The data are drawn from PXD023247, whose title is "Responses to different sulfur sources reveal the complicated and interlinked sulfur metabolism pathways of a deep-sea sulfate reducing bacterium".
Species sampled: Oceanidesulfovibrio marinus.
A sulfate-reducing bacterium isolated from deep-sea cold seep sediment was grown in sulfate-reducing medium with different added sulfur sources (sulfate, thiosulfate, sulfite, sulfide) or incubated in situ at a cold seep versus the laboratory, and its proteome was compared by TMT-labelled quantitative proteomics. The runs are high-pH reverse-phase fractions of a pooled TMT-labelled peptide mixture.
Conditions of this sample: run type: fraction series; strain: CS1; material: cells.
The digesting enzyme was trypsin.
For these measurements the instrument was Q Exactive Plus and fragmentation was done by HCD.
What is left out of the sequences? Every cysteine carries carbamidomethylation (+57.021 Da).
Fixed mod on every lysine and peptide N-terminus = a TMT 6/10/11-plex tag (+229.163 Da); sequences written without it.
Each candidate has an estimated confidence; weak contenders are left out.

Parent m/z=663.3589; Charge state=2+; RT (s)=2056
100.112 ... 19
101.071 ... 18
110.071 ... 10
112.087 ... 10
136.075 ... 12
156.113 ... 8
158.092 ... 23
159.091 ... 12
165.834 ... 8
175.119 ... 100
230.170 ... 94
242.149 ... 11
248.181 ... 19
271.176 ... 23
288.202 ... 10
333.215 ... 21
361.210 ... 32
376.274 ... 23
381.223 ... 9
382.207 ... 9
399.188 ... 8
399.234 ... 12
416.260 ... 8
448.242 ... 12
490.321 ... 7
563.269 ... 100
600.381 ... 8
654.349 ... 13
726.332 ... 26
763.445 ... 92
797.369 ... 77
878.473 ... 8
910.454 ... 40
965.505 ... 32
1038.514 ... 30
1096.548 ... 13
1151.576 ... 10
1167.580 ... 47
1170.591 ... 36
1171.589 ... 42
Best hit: MSDYAIQLR
Reliability: almost certain, 99%
Elemental formula: C55[13C]4H97N14[15N]O17S
Bonds covered: 8 of 8
Species: Oceanidesulfovibrio marinus
Assignments: {"imm(Q)": 101.071, "imm(R-NH3)": 112.087, "imm(Y)": 136.075, "y1-NH3": 158.092, "y1": 175.119, "cleaved tag": 230.170, "IQ internal": 242.149, "y2-NH3": 271.176, "y2": 288.202, "a1": 333.215, "b1": 361.210, "y3-NH3": 399.234, "y3": 416.260, "b2": 448.242, "b3": 563.269, "y5": 600.381, "parent-H2O²⁺": 654.349, "b4": 726.332, "y6": 763.445, "b5": 797.369, "y7": 878.473, "b6": 910.454, "y8": 965.505, "b7": 1038.514}